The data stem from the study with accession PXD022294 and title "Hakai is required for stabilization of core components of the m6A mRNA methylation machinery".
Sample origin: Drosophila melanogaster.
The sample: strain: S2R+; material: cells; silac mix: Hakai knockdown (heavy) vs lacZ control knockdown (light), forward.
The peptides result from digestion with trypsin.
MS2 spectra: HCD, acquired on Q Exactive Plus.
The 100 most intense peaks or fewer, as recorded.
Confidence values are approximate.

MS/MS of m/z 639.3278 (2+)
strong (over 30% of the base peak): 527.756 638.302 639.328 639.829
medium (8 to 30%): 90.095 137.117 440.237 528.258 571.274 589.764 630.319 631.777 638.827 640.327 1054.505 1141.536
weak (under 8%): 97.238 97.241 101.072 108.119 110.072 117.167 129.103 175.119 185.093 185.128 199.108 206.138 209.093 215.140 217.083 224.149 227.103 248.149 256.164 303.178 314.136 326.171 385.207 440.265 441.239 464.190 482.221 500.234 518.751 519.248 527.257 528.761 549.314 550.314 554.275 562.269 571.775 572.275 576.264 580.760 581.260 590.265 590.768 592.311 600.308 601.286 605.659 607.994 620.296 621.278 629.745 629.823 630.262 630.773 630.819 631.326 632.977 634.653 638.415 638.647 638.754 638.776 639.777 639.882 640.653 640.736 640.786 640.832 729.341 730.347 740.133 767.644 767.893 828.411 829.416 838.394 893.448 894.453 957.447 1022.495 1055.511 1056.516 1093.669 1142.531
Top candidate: K(+8)SPEVQTDEAR(+10) 99%
Mods: a heavy SILAC label on K1 and a heavy SILAC label on R11; Bonds covered: 10 of 10; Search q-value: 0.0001
Annotated peaks: 101.072 -> imm(Q) | 185.093 -> internal SP | 185.128 -> y1 | 199.108 -> internal PE-CO | 206.138 -> b2-H2O | 209.093 -> internal PE-H2O | 217.083 -> internal TD | 224.149 -> b2 | 227.103 -> internal PE | 256.164 -> y2 | 314.136 -> internal SPE | 326.171 -> internal PEV | 385.207 -> y3 | 482.221 -> y4-H2O | 500.234 -> y4 | 518.751 -> y9-H2O 2+ | 519.248 -> y9-H2O 2+ isotope | 527.756 -> y9 2+ | 528.258 -> y9 2+ isotope | 528.761 -> y9 2+ 2nd isotope | 549.314 -> b5 | 562.269 -> y10-H2O 2+ | 571.274 -> y10 2+ | 571.775 -> y10 2+ isotope | 572.275 -> y10 2+ 2nd isotope | 601.286 -> y5 | 630.319 -> precursor-H2O 2+ | 630.819 -> precursor-H2O 2+ isotope | 631.326 -> precursor-H2O 2+ 2nd isotope | 639.328 -> precursor 2+ | 639.829 -> precursor 2+ isotope | 640.327 -> precursor 2+ 2nd isotope | 729.341 -> y6 | 730.347 -> y6 isotope | 828.411 -> y7 | 829.416 -> y7 isotope | 893.448 -> b8 | 894.453 -> b8 isotope | 957.447 -> y8 | 1022.495 -> b9 | 1054.505 -> y9 | 1055.511 -> y9 isotope | 1056.516 -> y9 2nd isotope | 1141.536 -> y10 | 1142.531 -> y10 isotope